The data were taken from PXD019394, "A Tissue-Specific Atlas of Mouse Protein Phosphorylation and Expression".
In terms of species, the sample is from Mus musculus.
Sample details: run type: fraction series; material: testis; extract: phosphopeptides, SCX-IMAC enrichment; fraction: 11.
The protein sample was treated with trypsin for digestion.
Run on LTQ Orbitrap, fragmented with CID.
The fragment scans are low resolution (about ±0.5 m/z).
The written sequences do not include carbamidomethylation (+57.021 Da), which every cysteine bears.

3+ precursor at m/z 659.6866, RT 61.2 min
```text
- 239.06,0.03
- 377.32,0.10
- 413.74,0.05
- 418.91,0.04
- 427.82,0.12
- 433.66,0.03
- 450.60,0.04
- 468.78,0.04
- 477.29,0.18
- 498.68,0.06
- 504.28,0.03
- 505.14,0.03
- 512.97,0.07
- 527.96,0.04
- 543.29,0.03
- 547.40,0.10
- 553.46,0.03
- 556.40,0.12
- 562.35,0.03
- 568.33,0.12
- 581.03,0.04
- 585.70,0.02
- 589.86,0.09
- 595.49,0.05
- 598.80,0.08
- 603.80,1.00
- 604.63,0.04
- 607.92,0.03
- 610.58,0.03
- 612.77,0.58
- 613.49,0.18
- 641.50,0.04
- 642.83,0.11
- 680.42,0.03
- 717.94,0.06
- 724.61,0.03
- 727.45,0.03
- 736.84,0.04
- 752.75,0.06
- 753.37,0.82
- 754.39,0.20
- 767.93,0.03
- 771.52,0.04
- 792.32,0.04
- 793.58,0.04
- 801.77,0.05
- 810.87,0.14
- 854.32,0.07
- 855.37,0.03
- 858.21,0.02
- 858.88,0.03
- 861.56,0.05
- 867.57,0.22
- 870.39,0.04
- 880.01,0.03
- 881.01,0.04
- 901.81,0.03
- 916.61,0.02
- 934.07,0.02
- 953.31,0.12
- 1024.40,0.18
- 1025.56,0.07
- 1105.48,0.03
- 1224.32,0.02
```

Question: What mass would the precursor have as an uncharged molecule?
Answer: It comes to 1976.038 Da, via (m/z − 1.00728) × 3.

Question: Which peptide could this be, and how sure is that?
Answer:
1. THPMCNLVASLPLWLPK, probability 99%

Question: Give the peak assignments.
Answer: b2 = 239.06, y6^2+ = 377.32, b7^2+ = 427.82, y7^2+ = 433.66, b8^2+ or y8^2+ = 477.29, y4 = 543.29, b10-H2O^2+ = 547.40, b10^2+ = 556.40, y10^2+ = 562.35, b11-H2O^2+ = 603.80, b11^2+ = 612.77, b13^2+ = 717.94, y6 = 753.37, y6 isotope = 754.39, b14^2+ = 810.87, b7 = 854.32, b7 isotope = 855.37, b15^2+ = 867.57, b8 = 953.31, b9 = 1024.40, b9 isotope = 1025.56

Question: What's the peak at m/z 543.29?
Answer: For m/z 543.29, the assignment is y4: the last 4 residues (WLPK), charge 1+.